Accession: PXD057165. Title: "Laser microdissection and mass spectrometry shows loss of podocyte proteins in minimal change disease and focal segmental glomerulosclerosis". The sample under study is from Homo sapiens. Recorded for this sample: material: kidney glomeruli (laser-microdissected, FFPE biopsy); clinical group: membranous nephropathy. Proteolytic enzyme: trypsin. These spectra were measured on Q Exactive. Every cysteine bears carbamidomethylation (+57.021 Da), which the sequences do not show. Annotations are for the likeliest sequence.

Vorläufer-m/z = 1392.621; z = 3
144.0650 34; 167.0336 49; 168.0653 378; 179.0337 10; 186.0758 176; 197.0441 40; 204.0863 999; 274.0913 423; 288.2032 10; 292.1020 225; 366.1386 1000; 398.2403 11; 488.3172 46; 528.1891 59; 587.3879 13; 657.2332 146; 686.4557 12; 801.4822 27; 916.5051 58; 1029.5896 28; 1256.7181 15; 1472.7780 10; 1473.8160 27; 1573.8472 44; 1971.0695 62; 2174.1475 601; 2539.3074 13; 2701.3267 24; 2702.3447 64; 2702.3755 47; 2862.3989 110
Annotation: 288.2032 [y2]; 488.3172 [y4]; 587.3879 [y5]; 686.4557 [y6]; 801.4822 [y7]; 916.5051 [y8]; 1029.5896 [y9]; 1256.7181 [y11]; 1472.7780 [y13]; 1573.8472 [y14]; 398.2403 [b4]; 144.0650 [HexNAc fragment]; 168.0653 [HexNAc-2H2O]; 186.0758 [HexNAc-H2O]; 204.0863 [HexNAc]; 274.0913 [NeuAc-H2O]; 292.1020 [NeuAc]; 366.1386 [HexHexNAc]; 528.1891 [Hex2HexNAc]; 657.2332 [HexHexNAcNeuAc]; 1971.0695 [Y0]; 2174.1475 [Y1]; 2539.3074 [Y3]; 2701.3267 [Y4]; 2702.3447 [Y4 13C]
Likeliest peptide: AVN[Glycan:HexNAc4Hex5NeuAc2]ITSENLIDDVVSLIR 90%
Modified residues: an N-glycan of composition HexNAc4Hex5NeuAc2 on N3
Monoisotopic mass: 4174.8409 Da
Bonds covered: 10 of 17
Taxon: Homo sapiens
Neutral mass: 4174.841 Da